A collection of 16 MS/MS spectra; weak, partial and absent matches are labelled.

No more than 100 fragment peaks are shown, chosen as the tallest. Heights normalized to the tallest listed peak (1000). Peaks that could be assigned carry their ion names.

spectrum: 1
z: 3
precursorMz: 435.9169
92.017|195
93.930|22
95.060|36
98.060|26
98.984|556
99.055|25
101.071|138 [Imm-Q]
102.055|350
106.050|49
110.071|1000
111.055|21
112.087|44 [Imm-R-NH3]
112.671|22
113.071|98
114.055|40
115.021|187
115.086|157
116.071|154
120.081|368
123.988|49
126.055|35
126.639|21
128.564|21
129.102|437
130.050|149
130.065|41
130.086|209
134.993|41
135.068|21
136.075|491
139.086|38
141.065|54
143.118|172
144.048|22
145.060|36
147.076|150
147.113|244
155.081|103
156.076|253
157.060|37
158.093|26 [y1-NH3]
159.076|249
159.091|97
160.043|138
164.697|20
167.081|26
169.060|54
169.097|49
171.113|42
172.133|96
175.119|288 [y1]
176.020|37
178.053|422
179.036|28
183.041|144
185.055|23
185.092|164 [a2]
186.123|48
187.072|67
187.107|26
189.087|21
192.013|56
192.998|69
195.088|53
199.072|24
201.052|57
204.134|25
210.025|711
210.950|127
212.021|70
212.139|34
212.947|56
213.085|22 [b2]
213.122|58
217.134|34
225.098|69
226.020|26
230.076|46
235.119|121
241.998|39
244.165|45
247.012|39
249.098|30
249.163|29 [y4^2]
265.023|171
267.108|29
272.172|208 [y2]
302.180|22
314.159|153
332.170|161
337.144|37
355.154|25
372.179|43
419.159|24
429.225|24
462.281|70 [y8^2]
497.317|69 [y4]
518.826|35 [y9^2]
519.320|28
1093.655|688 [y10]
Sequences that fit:
- DPGLARQAPKPR (50%)

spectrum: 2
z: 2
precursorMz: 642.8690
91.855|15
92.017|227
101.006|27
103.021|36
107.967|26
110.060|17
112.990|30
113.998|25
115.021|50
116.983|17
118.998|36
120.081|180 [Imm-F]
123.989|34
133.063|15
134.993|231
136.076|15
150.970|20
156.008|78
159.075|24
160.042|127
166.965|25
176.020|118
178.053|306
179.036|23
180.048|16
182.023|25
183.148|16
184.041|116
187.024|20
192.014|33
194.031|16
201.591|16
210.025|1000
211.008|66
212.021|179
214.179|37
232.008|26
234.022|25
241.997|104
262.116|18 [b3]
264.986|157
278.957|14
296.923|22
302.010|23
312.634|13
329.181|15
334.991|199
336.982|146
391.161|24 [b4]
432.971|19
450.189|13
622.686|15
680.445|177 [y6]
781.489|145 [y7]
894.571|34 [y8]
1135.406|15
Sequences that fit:
- GGFEITPPVVLR (65%)

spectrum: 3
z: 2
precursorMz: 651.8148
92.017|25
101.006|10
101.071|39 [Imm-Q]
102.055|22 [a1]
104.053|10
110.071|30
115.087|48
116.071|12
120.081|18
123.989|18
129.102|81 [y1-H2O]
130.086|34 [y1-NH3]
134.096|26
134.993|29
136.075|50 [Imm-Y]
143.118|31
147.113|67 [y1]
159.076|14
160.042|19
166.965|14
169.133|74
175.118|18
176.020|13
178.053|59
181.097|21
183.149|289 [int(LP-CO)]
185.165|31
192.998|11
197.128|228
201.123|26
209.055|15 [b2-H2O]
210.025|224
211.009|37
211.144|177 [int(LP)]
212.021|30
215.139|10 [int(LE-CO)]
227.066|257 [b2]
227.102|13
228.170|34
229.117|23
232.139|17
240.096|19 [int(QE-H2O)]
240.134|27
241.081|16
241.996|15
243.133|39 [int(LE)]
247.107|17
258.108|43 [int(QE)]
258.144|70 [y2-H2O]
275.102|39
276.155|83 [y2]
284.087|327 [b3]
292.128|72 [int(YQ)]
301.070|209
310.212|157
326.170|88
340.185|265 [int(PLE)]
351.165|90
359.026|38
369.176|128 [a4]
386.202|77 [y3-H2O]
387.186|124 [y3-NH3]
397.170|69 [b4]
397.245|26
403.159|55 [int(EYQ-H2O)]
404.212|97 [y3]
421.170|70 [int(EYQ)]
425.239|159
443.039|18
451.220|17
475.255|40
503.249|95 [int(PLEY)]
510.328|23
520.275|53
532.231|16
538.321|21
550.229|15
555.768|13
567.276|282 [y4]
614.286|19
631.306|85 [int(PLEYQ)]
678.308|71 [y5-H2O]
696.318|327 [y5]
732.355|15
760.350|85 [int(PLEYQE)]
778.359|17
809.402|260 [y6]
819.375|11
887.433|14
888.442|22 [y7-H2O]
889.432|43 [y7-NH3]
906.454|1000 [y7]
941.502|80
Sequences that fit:
- EN[-17.0265]GLPLEYQEK (75%)

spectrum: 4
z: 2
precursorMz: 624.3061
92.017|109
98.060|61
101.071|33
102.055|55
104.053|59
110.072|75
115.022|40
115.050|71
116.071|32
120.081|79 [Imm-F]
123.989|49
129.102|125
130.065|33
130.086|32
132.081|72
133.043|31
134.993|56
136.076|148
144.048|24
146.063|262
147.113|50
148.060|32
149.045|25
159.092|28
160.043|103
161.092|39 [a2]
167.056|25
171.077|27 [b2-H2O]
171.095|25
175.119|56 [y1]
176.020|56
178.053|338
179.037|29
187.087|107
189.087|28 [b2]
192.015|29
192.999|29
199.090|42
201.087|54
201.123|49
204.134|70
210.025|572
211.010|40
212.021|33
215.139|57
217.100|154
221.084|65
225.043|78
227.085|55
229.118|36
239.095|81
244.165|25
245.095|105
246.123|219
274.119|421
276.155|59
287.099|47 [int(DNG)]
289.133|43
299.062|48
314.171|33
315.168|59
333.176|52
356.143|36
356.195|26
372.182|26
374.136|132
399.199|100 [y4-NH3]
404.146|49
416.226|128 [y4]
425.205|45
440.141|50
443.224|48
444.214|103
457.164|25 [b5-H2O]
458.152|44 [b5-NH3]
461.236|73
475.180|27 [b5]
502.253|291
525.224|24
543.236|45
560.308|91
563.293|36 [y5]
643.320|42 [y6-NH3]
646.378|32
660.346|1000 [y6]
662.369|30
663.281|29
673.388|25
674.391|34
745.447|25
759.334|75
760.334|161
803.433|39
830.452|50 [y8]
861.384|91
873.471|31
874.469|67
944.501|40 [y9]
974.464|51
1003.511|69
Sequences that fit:
- TSDNGIPFPSGR (99%)
PTMs: none | Mass error: +2.7 ppm | Order not fixed by the main ion series: T1-S2, P9-G11

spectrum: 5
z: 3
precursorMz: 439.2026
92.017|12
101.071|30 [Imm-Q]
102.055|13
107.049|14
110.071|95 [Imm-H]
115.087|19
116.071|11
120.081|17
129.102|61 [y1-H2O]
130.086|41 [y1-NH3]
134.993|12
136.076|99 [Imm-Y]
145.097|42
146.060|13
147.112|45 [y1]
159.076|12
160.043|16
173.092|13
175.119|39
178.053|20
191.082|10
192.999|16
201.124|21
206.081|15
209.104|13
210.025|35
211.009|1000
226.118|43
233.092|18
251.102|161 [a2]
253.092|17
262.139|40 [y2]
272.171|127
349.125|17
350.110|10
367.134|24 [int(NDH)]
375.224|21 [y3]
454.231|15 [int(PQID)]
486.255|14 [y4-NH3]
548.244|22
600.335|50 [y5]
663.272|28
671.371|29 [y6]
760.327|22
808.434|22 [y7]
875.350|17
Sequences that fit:
- DYNDHAPQIDK (95%)
PTMs: none | Mass error: +1.5 ppm | Order not fixed by the main ion series: D1-D4, P7-Q8

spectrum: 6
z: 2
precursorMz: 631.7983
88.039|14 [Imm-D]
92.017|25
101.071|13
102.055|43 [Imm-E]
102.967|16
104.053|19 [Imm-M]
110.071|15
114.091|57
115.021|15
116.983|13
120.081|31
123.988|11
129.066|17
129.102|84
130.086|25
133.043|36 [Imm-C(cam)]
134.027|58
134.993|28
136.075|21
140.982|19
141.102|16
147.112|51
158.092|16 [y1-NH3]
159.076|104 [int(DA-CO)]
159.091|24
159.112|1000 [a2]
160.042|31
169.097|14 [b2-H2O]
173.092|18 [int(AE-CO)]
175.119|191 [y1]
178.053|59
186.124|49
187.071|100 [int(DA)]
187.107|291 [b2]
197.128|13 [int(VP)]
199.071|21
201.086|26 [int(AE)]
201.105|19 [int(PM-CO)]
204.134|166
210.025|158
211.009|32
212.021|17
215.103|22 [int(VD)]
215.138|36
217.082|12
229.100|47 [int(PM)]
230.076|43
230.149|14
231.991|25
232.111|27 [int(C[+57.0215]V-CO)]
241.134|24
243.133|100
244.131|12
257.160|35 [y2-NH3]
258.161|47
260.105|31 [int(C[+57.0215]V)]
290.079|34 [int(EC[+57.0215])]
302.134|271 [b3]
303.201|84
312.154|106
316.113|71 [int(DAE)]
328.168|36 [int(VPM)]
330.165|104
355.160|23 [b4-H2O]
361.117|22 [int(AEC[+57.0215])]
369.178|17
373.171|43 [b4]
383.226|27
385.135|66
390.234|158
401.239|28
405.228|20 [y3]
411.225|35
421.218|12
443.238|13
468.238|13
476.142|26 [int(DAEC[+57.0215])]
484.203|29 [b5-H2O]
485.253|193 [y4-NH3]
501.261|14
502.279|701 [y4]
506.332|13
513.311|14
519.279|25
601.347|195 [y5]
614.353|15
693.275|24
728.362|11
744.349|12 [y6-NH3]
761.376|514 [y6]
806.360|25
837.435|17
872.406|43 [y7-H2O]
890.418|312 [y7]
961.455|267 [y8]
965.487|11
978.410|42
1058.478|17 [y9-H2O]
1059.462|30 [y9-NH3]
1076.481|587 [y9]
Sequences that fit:
- SVDAEC[+57.0215]VPMVR (99%)
PTMs: carbamidomethylation on C6 | Mass error: +2.0 ppm | Order not fixed by the main ion series: S1-V2, M9-V10

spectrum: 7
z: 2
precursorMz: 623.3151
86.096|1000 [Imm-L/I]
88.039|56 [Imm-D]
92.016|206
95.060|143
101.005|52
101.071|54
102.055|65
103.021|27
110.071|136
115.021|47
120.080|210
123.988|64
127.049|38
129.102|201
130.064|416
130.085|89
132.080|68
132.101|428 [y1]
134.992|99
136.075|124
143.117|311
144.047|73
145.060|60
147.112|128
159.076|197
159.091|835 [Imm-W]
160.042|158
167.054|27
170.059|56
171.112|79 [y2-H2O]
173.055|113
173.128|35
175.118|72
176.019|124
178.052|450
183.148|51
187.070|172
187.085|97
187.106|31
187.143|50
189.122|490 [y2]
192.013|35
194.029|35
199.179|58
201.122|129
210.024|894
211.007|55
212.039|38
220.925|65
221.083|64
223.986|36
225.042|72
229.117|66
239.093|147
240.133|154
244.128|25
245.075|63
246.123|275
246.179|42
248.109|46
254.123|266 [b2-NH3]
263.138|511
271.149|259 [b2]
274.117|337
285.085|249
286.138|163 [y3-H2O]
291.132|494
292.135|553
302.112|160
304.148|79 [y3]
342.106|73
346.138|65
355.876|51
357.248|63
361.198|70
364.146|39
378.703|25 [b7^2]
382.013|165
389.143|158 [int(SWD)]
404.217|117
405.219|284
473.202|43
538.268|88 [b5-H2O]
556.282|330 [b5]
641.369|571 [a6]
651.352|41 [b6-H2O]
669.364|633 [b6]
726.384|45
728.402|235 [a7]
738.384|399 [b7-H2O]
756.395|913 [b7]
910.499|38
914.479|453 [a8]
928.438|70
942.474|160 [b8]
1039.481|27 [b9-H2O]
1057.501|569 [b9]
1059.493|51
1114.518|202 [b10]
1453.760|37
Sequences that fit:
- NRPTSISWDGL (99%)
PTMs: none | Mass error: +0.6 ppm | Order not fixed by the main ion series: N1-R2, P3-S5

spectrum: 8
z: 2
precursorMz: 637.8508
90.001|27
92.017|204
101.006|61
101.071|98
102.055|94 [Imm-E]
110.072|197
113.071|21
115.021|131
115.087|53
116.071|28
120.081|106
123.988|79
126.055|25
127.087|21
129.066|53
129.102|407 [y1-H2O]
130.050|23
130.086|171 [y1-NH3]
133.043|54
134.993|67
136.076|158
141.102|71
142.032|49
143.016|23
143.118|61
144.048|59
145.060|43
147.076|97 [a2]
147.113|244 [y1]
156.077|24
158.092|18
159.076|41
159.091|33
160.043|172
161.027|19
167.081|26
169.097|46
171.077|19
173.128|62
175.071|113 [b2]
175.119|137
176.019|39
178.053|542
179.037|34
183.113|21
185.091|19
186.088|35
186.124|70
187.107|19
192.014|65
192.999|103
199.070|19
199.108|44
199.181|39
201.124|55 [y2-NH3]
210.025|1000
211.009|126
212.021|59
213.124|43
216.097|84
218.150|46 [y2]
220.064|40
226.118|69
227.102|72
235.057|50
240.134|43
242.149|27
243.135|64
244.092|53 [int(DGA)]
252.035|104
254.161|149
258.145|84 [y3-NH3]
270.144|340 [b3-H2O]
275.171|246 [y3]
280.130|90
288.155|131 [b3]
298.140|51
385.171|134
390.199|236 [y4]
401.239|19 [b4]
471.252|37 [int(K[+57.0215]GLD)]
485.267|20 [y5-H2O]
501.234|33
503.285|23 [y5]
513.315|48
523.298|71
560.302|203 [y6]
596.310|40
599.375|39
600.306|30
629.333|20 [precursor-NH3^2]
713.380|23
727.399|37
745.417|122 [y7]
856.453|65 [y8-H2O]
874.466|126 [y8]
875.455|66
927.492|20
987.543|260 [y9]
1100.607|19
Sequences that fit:
- SSLLEK[+57.0215]GLDGAK (75%)

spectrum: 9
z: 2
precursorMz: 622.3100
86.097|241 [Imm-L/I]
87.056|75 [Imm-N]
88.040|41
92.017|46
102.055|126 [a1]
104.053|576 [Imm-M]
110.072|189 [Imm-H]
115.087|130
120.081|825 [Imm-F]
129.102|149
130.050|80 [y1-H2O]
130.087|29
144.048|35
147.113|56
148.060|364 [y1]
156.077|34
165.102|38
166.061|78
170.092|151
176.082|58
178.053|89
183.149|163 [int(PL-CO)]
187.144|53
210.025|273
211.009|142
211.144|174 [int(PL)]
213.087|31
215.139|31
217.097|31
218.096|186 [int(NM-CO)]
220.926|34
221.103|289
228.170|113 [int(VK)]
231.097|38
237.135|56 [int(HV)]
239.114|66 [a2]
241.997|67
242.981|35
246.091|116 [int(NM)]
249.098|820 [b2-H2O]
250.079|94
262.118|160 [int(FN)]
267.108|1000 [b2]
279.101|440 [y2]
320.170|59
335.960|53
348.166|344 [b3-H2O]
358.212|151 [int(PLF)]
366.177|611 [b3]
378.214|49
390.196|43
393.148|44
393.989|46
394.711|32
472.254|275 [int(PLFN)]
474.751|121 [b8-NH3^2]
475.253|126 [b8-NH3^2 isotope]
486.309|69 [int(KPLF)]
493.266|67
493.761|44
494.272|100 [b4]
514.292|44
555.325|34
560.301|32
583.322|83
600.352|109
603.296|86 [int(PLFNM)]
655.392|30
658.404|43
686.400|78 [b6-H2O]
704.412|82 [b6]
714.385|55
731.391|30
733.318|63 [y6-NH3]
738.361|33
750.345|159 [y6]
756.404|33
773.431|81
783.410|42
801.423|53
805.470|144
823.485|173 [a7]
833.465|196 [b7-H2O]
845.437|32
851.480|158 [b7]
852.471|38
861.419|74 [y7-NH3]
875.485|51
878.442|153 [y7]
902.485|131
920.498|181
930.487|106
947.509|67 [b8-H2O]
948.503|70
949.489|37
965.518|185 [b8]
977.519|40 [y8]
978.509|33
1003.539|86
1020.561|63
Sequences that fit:
- EHVKPLFNME (99%)
PTMs: none | Mass error: -1.0 ppm | Order not fixed by the main ion series: E1-H2, P5-L6

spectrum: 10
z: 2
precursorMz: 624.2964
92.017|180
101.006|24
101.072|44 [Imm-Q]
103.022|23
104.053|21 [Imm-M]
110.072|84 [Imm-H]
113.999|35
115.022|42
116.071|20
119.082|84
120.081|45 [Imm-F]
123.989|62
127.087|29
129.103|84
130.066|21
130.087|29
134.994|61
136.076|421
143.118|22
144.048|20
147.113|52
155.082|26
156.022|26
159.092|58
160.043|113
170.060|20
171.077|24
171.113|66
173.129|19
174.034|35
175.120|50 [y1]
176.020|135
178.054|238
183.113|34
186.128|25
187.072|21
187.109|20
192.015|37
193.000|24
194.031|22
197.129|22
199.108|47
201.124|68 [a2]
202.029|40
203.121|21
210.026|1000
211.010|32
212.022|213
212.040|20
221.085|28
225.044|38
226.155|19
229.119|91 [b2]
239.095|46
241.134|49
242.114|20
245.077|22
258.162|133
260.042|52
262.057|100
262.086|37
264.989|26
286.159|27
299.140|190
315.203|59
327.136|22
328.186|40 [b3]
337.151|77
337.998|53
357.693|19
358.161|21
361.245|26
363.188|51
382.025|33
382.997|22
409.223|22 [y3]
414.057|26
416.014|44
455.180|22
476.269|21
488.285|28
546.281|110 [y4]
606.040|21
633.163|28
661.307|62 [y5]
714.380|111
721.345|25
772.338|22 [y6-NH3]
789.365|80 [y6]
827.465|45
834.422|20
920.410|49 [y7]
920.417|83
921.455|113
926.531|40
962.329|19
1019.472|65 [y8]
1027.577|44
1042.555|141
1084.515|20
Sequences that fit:
- LDVMQDHFSR (90%)
PTMs: none | Mass error: +1.4 ppm | Order not fixed by the main ion series: L1-D2, F8-S9

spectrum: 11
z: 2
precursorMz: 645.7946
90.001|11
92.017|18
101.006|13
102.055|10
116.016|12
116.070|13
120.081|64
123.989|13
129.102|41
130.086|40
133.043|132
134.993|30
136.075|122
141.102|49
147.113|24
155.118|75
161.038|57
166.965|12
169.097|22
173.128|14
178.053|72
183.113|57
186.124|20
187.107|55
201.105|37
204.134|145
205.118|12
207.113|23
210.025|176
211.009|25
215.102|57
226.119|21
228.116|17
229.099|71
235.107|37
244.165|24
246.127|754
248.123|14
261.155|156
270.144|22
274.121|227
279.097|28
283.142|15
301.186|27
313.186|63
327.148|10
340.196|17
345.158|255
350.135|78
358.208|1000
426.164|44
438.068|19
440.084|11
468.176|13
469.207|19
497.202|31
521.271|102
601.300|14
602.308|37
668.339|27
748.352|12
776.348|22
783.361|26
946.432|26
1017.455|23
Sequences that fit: unassigned

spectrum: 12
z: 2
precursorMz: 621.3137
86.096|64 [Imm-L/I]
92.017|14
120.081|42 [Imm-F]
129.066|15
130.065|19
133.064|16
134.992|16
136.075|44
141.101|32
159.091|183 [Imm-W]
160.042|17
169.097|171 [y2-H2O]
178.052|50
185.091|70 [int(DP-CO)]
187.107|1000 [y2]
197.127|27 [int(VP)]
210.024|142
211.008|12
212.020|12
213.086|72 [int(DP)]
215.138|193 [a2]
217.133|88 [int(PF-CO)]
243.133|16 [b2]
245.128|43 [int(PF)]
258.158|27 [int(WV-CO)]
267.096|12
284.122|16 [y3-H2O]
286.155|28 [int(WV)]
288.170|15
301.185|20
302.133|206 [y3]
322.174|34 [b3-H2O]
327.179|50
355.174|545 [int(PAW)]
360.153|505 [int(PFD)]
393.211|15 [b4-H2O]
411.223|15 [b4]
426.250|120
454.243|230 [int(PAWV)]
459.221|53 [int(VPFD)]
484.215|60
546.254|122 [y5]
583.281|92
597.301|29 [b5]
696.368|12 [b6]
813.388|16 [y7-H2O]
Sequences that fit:
- EIPAWVPFDPA (99%)
PTMs: none | Mass error: +0.0 ppm | Order not fixed by the main ion series: E1-I2, P3-A4, P7-F8, P10-A11

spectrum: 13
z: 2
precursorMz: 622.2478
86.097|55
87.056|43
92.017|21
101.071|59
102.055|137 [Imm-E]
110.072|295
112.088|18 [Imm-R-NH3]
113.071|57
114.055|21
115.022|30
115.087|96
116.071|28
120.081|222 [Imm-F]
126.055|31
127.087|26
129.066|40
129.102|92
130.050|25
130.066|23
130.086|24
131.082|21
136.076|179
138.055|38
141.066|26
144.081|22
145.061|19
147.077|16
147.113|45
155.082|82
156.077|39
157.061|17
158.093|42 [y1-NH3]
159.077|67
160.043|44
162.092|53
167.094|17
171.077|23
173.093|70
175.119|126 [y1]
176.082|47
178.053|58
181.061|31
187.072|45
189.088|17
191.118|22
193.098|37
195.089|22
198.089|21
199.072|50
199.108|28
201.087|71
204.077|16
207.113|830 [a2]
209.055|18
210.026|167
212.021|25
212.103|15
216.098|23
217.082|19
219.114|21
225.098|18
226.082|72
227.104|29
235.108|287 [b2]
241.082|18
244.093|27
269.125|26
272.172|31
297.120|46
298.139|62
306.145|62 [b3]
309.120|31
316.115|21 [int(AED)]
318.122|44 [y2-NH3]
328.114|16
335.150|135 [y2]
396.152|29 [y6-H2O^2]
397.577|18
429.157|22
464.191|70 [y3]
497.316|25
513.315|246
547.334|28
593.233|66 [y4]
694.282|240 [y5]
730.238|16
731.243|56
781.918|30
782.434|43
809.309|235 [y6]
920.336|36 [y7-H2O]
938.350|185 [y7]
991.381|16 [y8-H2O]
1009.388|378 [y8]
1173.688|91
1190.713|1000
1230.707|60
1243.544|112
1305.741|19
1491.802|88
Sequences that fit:
- SFAEDTEEC[+57.0215]R (99%)
PTMs: carbamidomethylation on C9 | Mass error: -1.0 ppm | Order not fixed by the main ion series: S1-F2

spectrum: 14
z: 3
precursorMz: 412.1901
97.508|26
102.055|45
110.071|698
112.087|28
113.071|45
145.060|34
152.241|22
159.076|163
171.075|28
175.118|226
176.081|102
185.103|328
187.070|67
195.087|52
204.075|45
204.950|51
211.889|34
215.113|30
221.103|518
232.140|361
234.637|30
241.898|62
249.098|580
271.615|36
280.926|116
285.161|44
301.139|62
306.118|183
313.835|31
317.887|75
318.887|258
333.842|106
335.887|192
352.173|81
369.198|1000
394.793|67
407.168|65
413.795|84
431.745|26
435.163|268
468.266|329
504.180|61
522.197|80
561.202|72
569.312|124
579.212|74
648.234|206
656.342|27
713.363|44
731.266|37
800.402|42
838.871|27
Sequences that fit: unknown

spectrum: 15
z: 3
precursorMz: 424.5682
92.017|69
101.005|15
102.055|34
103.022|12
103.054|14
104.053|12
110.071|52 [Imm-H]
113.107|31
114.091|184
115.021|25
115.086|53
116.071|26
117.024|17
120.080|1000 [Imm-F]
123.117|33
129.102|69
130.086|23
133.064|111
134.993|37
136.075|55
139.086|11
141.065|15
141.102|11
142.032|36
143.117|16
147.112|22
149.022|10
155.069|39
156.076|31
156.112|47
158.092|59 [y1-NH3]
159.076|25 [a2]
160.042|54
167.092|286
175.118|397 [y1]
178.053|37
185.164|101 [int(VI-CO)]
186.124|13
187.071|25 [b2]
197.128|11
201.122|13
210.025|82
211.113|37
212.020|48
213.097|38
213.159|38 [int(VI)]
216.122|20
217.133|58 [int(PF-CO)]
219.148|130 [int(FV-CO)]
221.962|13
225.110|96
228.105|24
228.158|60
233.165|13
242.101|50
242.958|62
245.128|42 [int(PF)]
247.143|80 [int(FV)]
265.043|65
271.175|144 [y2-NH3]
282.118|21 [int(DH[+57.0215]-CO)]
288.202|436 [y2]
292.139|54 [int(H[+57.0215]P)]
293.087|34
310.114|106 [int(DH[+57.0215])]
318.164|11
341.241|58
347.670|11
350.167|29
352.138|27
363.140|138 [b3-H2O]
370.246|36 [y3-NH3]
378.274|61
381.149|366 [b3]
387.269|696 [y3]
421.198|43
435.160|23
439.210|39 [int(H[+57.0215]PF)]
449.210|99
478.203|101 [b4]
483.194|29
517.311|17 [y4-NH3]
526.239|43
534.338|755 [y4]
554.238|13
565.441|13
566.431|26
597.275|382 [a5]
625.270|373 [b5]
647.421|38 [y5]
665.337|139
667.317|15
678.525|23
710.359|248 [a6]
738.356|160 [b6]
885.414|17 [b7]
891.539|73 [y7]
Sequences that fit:
- ADH[+57.0215]PFLFVIR (60%)
- [+57.0215]-ADHPFLFVIR (15%)
Too few site-determining ions to place the modification firmly.

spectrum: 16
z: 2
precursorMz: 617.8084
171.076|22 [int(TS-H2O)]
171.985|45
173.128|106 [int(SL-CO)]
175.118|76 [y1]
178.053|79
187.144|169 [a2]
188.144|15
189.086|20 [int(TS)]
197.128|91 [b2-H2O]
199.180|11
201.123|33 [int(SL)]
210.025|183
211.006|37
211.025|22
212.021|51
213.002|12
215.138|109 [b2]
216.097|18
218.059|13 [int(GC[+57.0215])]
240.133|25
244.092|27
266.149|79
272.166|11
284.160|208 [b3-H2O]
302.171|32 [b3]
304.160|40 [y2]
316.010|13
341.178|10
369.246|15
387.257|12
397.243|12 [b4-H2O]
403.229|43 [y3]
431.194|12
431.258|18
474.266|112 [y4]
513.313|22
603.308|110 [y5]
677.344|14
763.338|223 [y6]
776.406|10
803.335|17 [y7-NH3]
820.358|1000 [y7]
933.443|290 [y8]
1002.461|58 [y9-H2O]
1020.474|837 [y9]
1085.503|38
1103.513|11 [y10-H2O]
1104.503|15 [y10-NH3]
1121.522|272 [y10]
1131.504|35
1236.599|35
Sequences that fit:
- ITSLGC[+57.0215]EAVER (99%)
PTMs: carbamidomethylation on C6 | Mass error: -0.1 ppm | Order not fixed by the main ion series: none

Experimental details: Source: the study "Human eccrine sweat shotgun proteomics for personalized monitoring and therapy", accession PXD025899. The sample comes from Homo sapiens. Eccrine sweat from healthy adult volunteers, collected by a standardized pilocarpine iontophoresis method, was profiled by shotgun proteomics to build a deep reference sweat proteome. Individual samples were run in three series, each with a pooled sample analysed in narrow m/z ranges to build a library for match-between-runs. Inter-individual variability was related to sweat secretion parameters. Proteolysis was carried out with trypsin. The data come from Q Exactive Plus. Processing: isotope clusters collapsed and converted to charge 1; other peaks left as measured.